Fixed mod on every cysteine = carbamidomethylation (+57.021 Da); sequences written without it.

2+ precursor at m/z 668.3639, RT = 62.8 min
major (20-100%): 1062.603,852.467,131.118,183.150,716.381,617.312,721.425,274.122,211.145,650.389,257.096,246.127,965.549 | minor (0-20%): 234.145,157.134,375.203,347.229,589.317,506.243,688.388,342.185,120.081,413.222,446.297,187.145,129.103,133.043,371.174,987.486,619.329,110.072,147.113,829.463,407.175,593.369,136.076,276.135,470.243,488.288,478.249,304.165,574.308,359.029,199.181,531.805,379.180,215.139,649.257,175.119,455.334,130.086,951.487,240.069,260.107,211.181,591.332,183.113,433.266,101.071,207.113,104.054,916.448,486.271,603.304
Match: ICPIMAGFVISK, confident
Modified residues: only the fixed ones
Molecular formula: C61H102N14O15S2
Precursor error: +3.1 ppm
Share of listed intensity explained: 66%
Bonds covered: 10 of 11
Order taken from the database: I1-C2
Annotation: 104.054 [imm(M)] | 120.081 [imm(F)] | 129.103 [y1-H2O] | 130.086 [y1-NH3] | 133.043 [imm(C(cam))] | 147.113 [y1] | 183.150 [int(PI-CO)] | 211.145 [int(PI)] | 234.145 [y2] | 246.127 [a2] | 260.107 [int(MAG)] | 274.122 [b2] | 276.135 [int(AGF)] | 304.165 [int(GFV)] | 342.185 [int(PIM)] | 347.229 [y3] | 371.174 [b3] | 375.203 [int(AGFV)] | 407.175 [int(MAGF)] | 413.222 [int(PIMA)] | 446.297 [y4] | 470.243 [int(PIMAG)] | 531.805 [y10^2] | 593.369 [y5] | 603.304 [y11-NH3^2] | 617.312 [int(PIMAGF)] | 650.389 [y6] | 721.425 [y7] | 852.467 [y8] | 965.549 [y9] | 1062.603 [y10]

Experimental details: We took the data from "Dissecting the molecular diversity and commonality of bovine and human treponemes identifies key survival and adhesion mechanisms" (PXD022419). Sample details: organism: Treponema phagedenis; material: cell pellet. Enzyme: trypsin. Instrument | Q Exactive.